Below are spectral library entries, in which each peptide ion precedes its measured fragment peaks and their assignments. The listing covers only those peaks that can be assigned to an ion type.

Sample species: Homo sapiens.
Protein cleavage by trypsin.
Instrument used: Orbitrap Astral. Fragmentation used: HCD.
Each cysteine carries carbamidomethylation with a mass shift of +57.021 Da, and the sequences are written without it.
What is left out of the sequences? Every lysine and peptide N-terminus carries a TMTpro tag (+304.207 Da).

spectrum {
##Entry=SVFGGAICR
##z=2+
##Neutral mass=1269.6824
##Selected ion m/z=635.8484
175.119(0.45) y1, 318.122(0.42) y2-17, 626.845(0.29) prec-18^2+, 633.309(0.21) y6, 638.382(1.00) b3, 695.412(0.25) b4,
795.473(0.18) a6, 823.468(0.45) b6
}
Assignment confidence: 95%

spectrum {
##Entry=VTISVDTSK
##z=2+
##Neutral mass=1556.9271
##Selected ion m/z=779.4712
302.173(0.08) internal TIS, 305.215(0.43) tag ion, 376.288(0.36) a1, 404.281(1.00) b1, 451.320(0.33) y1, 487.318(0.08) b2-18,
505.330(0.69) b2, 538.354(0.29) y2, 600.408(0.22) b3-18, 618.412(0.52) b3, 639.401(0.77) y3, 687.433(0.08) b4-18,
705.444(0.31) b4, 754.424(0.37) y4, 786.503(0.09) b5-18, 853.491(0.12) y5, 919.542(0.26) b6, 940.524(0.46) y6,
1020.592(0.11) b7, 1053.625(0.21) y7, 1154.662(0.23) y8
}
Assignment confidence: 99%

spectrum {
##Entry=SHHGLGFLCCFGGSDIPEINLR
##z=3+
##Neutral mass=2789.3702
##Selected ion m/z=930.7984
120.080(0.78) F immonium, 175.119(0.50) y1, 333.686(0.30) b3^2+, 362.699(0.33) y6-17^2+, 365.129(0.38) internal CFG, 392.244(0.56) b1,
402.244(0.29) y3, 447.252(0.31) b6^2+, 520.781(0.67) b7^2+, 529.302(0.57) b2, 577.330(1.00) b8^2+, 724.388(0.49) y6-17,
741.427(0.72) y6, 854.504(0.48) y7, 968.945(0.46) b15^2+, 1170.613(0.42) y11, 1317.667(0.84) y12
}
Assignment confidence: 99%

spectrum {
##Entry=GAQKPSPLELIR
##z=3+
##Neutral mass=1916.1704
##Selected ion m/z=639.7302
175.119(0.86) y1, 305.213(0.27) tag ion, 401.287(0.17) y3, 497.318(0.44) b4^2+, 561.332(0.23) b3, 589.370(0.25) b6^2+,
758.951(0.68) b9^2+, 815.490(0.14) b10^2+, 924.549(1.00) y8
}
Assignment confidence: 99%

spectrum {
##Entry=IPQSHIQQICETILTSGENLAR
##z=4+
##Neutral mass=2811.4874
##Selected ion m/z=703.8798
175.118(0.14) y1, 418.297(0.34) b1, 434.253(0.12) b5^2+, 473.281(0.10) y4, 490.793(0.16) b6^2+, 554.824(0.52) b7^2+,
618.851(1.00) b8^2+, 659.345(0.44) y6, 675.395(0.88) b9^2+, 699.373(0.08) prec-18^4+, 746.378(0.53) y7, 755.411(0.18) b10^2+,
819.933(0.23) b11^2+, 847.426(0.98) y8, 861.448(0.50) b12-18^2+, 867.500(0.10) b5, 870.455(0.32) b12^2+, 917.991(0.08) b13-18^2+,
960.507(0.32) y9, 980.584(0.08) b6
}
Assignment confidence: 99%